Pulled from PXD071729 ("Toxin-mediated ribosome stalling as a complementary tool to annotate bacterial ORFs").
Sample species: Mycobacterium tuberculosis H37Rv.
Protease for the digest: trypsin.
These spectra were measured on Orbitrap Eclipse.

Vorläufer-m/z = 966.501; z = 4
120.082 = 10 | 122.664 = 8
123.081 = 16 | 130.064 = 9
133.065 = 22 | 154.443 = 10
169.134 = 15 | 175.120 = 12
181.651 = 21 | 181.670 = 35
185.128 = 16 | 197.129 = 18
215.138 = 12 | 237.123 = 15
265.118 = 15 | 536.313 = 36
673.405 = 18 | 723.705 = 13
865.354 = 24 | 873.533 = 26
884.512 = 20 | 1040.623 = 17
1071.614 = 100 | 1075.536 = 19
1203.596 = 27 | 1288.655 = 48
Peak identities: 175.120 y1+, 673.405 y6+, 873.533 y8+, 1071.614 y10+, 536.313 y10++, 1288.655 y23++, 265.118 b2+, 1075.536 b10+, 237.123 a2+, 169.134 internal PV-CO, 197.129 internal PV
Proposed peptide: TYLGVDPVTELVPVYPTC[+57.0215]HYLM[+15.9949]GGIPTTVTGQVLR (confidence 60%)
Neutral mass: 3861.975 Da